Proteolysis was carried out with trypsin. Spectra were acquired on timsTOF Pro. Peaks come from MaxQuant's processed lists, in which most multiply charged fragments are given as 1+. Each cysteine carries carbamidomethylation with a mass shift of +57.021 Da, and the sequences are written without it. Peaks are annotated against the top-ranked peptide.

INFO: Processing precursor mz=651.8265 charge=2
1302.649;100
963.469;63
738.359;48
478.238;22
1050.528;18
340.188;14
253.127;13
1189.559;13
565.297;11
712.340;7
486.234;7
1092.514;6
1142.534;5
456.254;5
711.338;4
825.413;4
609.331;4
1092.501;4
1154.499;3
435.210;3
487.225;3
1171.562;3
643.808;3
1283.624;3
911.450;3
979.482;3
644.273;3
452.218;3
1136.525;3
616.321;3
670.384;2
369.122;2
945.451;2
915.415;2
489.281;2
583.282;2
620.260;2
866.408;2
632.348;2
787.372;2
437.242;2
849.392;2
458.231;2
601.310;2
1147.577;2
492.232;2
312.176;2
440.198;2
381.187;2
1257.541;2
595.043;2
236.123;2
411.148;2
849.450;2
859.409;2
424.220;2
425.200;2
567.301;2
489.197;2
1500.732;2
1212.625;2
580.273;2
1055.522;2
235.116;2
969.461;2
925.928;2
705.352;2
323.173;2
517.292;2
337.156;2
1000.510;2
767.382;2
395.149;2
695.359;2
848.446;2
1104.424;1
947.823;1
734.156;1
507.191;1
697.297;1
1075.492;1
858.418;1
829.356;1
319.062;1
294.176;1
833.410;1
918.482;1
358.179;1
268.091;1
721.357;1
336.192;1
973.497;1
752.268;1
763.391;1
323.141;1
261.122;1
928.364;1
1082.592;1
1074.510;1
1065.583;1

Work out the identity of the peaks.
253.127 = y2 +PH; 381.187 = y4 +GA; 478.238 = y5 +P; 738.359 = y7 +PY; 866.408 = y8 +Q; 963.469 = y9 +P; 1092.514 = y10 +E; 1189.559 = y11 +P; 340.188 = b3 +LPE; 437.242 = b4 +P; 565.297 = b5 +Q; 825.413 = b7 +PY; 979.482 = b9 +PG; 1050.528 = b10 +A; 1147.577 = b11 +P; 235.116 = y2-H2O; 849.392 = y8-NH3; 425.200 = y8-NH3^2+; 1074.510 = y10-H2O; 1075.492 = y10-NH3; 1171.562 = y11-H2O; 1302.649 = precursor; 261.122 = internal PY; 323.173 = internal PQP; 486.234 = internal PQPY; 583.282 = internal PQPYP

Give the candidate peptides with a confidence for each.
LPEPQPYPGAPH [confident, 99%]

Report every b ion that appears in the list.
b3, b4, b5, b7, b9, b10 and b11.

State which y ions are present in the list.
y2, y4, y5, y7, y8, y9, y10 and y11.

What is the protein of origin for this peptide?
Collagen alpha-1(XVIII) chain (COL18A1, P39060), residues 1543 to 1554.

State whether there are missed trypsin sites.
None.